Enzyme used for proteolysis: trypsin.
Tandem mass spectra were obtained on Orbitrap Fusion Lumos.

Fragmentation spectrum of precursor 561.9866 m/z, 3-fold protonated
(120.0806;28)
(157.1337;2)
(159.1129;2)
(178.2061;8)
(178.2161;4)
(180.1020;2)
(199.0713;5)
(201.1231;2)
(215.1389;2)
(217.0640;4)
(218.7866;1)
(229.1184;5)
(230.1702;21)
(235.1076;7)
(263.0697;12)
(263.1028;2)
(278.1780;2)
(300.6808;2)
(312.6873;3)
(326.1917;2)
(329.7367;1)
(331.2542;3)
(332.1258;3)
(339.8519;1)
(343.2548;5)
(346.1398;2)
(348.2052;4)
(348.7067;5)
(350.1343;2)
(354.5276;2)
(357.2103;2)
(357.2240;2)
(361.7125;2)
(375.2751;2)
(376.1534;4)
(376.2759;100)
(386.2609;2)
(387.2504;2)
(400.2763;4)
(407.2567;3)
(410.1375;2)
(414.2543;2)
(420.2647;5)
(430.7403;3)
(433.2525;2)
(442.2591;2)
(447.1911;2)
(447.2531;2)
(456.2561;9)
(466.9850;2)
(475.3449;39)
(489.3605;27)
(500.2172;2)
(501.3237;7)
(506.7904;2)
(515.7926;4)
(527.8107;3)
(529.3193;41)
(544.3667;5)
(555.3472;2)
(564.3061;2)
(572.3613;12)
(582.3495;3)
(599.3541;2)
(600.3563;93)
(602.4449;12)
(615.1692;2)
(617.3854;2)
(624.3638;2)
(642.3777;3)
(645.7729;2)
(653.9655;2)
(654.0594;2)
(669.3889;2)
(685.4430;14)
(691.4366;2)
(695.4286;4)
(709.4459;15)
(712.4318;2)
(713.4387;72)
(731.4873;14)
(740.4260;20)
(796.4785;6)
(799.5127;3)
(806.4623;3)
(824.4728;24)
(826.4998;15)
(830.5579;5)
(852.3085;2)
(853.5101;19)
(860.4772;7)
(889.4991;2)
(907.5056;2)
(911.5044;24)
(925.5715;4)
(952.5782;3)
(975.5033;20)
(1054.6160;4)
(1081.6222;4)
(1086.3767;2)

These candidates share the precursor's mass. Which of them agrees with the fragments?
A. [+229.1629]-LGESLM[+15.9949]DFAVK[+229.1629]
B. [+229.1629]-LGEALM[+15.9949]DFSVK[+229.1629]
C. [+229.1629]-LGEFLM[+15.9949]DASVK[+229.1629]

B: [+229.1629]-LGEALM[+15.9949]DFSVK[+229.1629]. Looking at matched b and y ions, we get 5 for A, 11 for B and 5 for C.

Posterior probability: 0.99
Ions assigned: 120.08: immonium F, 230.17: tag ion, 235.11: FS internal, 263.07: M[+15.9949]D internal, 263.10: DF internal, 332.13: DFS-18 internal, 343.25: b1, 350.13: DFS internal, 376.15: LM[+15.9949]D internal, 376.28: y1, 400.28: b2, 410.14: M[+15.9949]DF internal, 447.19: ALM[+15.9949]D internal, 475.34: y2, 501.32: a3, 529.32: b3, 544.37: y3-18, 572.36: a4, 582.35: b4-18, 600.36: b4, 685.44: a5, 691.44: y4-18, 695.43: b5-18, 709.45: y4, 713.44: b5, 796.48: b6-64, 806.46: y5-18, 824.47: y5, 860.48: b6, 907.51: y6-64, 911.50: b7-64, 975.50: b7